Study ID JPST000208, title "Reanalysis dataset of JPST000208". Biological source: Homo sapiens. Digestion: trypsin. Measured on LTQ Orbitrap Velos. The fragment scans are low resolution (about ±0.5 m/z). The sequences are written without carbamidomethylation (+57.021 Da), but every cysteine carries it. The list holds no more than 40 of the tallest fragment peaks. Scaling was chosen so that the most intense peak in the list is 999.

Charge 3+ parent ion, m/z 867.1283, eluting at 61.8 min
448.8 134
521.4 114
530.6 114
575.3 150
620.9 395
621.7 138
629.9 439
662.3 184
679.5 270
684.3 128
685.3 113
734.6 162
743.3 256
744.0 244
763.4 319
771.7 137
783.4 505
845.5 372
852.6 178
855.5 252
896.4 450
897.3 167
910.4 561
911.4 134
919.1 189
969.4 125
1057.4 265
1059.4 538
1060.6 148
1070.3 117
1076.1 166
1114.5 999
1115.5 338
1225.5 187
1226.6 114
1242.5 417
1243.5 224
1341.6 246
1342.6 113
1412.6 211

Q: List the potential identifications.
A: RLNHYVLYKAVQGFFTSNNATR
Match probability: 99%

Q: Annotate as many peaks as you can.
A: 575.3 = y5 | 662.3 = y6 | 763.4 = y7 | 910.4 = y8 | 1057.4 = y9 | 1114.5 = y10 | 1242.5 = y11 | 1341.6 = y12 | 1412.6 = y13 | 852.6 = y15^2 | 684.3 = b5 | 783.4 = b6 | 896.4 = b7 | 448.8 = b7^2 | 1059.4 = b8 | 530.6 = b8^2 | 629.9 = b10^2 | 679.5 = b11^2 | 743.3 = b12^2 | 845.5 = b14^2 | 919.1 = b15^2 | 969.4 = b16^2 | 1070.3 = b18^2 | 1225.5 = y11-NH3 | 521.4 = b4 or b8-H2O^2 | 897.3 = b7 isotope | 911.4 = y8 isotope | 1060.6 = b8 isotope | 1115.5 = y10 isotope | 1226.6 = y11-NH3 isotope | 1243.5 = y11 isotope | 1342.6 = y12 isotope